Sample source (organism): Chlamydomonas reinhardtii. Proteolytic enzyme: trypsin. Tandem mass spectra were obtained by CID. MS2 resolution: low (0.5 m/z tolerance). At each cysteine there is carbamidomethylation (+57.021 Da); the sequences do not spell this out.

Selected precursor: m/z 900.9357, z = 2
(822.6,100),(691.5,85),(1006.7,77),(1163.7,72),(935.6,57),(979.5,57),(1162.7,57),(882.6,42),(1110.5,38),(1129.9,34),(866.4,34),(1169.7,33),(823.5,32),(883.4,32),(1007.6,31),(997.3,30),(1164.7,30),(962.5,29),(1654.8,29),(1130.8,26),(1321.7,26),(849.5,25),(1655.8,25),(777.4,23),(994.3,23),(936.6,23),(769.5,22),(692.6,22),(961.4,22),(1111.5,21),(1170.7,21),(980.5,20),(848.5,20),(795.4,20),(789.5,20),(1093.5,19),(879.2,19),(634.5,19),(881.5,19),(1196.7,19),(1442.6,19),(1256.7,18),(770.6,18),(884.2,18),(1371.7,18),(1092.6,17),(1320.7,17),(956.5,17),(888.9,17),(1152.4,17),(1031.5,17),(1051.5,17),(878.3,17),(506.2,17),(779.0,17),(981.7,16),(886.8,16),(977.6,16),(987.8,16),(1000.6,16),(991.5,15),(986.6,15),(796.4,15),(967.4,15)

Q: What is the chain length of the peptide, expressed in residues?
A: The peptide has 16 residues.

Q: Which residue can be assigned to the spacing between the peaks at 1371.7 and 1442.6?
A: gap=70.9; residue=alanine (A); residue mass=71.0

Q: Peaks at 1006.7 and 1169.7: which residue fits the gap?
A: The residue matching the gap of 163.0 is tyrosine (Y), residue mass 163.1.

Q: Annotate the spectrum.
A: y6 at 634.5, y7 at 691.5, y7 M+1 at 692.6, b6-H2O at 777.4, y14^2+ at 779.0, b6 at 795.4, y8 at 822.6, y8 M+1 at 823.5, b7-NH3 at 849.5, b7 at 866.4, y9 at 935.6, y9 M+1 at 936.6, b8-NH3 at 962.5, b8 at 979.5, b8 M+1 at 980.5, y10 at 1006.7, y10 M+1 at 1007.6, b9-H2O at 1092.6, b9-NH3 at 1093.5, b9 at 1110.5, b9 M+1 at 1111.5, y11 at 1169.7, y11 M+1 at 1170.7, y12 at 1256.7, b12 at 1371.7, b13 at 1442.6, b15 at 1654.8, b15 M+1 at 1655.8

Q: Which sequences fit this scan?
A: {"DEWNSYAIMGGFALVK": 0.99}

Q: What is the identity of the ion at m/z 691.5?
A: m/z 691.5 is labelled y7, which refers to the last 7 residues (GGFALVK), charge 1+.

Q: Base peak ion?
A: The signal at m/z 822.6 corresponds to y8, namely the last 8 residues (MGGFALVK), charge 1+.

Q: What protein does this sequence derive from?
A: ATP synthase epsilon chain, chloroplastic (atpE, P07891), residues 61 to 76.